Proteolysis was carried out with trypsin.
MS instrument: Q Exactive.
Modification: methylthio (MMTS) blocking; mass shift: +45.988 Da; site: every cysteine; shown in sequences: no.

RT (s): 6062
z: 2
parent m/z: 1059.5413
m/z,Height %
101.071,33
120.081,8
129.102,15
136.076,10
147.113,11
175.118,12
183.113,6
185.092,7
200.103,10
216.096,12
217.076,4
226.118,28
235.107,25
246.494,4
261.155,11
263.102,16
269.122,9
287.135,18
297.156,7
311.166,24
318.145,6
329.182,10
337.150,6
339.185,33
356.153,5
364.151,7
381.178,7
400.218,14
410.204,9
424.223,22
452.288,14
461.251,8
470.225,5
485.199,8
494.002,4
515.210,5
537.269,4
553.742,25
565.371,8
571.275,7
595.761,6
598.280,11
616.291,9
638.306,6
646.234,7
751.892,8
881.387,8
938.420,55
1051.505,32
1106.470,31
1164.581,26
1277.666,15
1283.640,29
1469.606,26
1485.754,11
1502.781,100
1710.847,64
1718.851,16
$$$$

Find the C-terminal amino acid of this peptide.
Lysine [K].

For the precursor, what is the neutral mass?
2117.068 Da, which is the difference m/z − 1.00728 multiplied by 2.

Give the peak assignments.
| m/z | ion |
|---|---|
| 1502.781 | y13 |
| 938.420 | y8 |
| 101.071 | imm Q |
| 1051.505 | y9 |
| 226.118 | internal PQ |
| 1164.581 | y10 |
| 311.166 | b3-H2O |
| 424.223 | y3 |
| 287.135 | internal SQA |
| 1718.851 | y15 |
| 1277.666 | y11 |
| 129.102 | y1-H2O |
| 400.218 | b4 |
| 452.288 | internal PQLL |
| 216.096 | internal SQ |
| 598.280 | b6-H2O |
| 261.155 | y2 |
| 1485.754 | y13-NH3 |
| 147.113 | y1 |
| 136.076 | imm Y |
| 329.182 | b3 |
| 200.103 | internal QA |
| 616.291 | b6 |
| 269.122 | internal SQA-H2O |
| 565.371 | internal PQLLL |
| 751.892 | y13²⁺ |
| 881.387 | y7 |
| 638.306 | y5 |
| 183.113 | b2-H2O |
| 470.225 | b5-NH3 |

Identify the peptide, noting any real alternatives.
* LSQASEPQLLLGQDDVYNK (prob. 0.99)

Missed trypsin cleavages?
None were missed.